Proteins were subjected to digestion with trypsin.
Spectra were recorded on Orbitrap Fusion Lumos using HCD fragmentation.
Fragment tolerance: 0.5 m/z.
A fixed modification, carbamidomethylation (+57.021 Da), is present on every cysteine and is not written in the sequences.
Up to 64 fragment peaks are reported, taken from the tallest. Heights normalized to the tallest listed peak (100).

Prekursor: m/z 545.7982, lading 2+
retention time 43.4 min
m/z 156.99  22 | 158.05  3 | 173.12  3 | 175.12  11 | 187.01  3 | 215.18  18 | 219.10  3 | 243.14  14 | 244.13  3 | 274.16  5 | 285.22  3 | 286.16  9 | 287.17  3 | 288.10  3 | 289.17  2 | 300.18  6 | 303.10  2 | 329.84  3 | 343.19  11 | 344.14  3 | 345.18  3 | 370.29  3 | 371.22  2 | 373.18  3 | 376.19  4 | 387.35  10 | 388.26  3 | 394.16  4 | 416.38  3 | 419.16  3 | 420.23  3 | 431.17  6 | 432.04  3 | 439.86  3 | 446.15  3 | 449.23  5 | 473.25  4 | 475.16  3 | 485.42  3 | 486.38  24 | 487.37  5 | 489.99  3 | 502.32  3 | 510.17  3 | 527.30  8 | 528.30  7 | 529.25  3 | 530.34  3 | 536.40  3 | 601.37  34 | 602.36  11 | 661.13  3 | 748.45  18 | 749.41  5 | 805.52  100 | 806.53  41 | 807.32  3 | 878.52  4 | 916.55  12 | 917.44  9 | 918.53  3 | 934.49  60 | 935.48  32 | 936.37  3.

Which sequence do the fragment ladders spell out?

The precursor's neutral mass is 1089.582 Da, given m/z 545.7982 and charge 2+.

The y ladder begins at 19.018 (water plus a proton) and is read from the C-terminus:
y1 175.12: +156.10 = R
y2 274.16: +99.04 = V
y3 387.35: +113.19 = L/I
y4 486.38: +99.03 = V
y5 601.37: +114.99 = D
y6 748.45: +147.08 = F
y7 805.52: +57.07 = G
y8 934.49: +128.97 = E
How far from the last y ion to MH+? 156.10 = a gap (could be R, or G + V, in either order)

b ions, from the N-terminus, starting at a proton (1.007):
b(n) 156.99: +155.98 = a gap (could be R, or G + V, in either order)
b(n) 286.16: +129.17 = E
b(n) 343.19: +57.03 = G
b(n) 916.55: +573.36 = a gap, not read here
Remaining mass between the last b ion and MH+ - H2O: 156.03 = R

Putting the steps together: [gap 155.98]EGFDVLVR. This is not a full sequence. Leu and Ile weigh the same, so both are written L.

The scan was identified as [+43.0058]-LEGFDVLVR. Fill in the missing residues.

[+43.0058]-L accounts for the 155.98 gap (calc. 156.090).
The peptide's calculated mass is 1089.582 Da.

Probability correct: 85%
Ion assignments: y1 175.12, y2 274.16, y3 387.35, y4 486.38, y5 601.37, y6 748.45, y7 805.52, y8 934.49, b1 156.99, b2 286.16, b3 343.19, b8 916.55, y3-NH3 370.29, y3 isotope 388.26, y4 isotope 487.37, y5 isotope 602.36, y6 isotope 749.41, y7 isotope 806.53, y8 isotope 935.48